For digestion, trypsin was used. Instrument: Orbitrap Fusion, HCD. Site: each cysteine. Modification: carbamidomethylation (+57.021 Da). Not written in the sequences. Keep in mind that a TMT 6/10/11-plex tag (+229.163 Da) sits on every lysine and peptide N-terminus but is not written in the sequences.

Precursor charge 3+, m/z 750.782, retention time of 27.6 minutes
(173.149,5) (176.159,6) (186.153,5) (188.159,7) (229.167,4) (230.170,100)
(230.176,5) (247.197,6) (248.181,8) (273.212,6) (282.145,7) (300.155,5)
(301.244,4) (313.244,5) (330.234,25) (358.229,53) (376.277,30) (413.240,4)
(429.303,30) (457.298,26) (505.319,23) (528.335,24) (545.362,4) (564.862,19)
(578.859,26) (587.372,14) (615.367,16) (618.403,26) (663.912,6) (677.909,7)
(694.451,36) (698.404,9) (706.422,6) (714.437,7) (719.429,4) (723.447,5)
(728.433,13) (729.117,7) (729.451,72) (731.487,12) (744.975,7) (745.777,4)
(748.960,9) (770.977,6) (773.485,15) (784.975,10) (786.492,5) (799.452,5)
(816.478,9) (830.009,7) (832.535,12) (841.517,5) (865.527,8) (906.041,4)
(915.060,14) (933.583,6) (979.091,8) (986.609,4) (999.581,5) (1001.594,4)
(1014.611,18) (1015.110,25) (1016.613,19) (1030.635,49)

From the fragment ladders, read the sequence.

The precursor has m/z 750.782 and charge 3+, which gives a neutral mass of 2249.324 Da.

The y-ion series, read from the C-terminus, with a start of 19.018 (water plus a proton):
y1 376.277: +357.259 = K(+229.16)
y2 505.319: +129.042 = E
y3 618.403: +113.084 = L/I
y4 731.487: +113.084 = L/I
y5 832.535: +101.048 = T
y6 933.583: +101.048 = T
y7 1030.635: +97.052 = P
Taking the last y ion from MH+ leaves 1219.70 = a gap (residues unknown)

b ions: N-terminus first, starting mass one proton (1.007):
b1 358.229: +357.222 = Q with the terminal +229.16
b2 457.298: +99.069 = V
b3 528.335: +71.037 = A
b4 615.367: +87.032 = S

The complement of y 1030.635 lies 605.34 from b 615.367: a gap (residues unknown)

These steps get as far as QVAS<605.34>PTTLLEK, leaving the gaps open. L is written for L/I.

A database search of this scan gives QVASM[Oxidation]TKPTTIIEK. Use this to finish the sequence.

605.34: M[Oxidation]TK[TMT6plex], 605.341 by calculation
Total: 2249.327 Da calculated, 2249.324 Da from the precursor.

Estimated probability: 0.99
Labelled peaks:
ion	m/z
cleaved tag	230.170
internal-PTT-18	282.145
internal-PTT	300.155
a_1	330.234
b_1	358.229
y_1	376.277
internal-PTTI	413.240
a_2	429.303
b_2	457.298
y_2	505.319
b_3	528.335
a_4	587.372
b_4	615.367
y_3	618.403
y_8^2	694.451
b_5-64	698.404
precursor-64^3	729.451
y_4	731.487
y_9^2	744.975
b_6-64	799.452
y_5	832.535
y_6	933.583
y_7	1030.635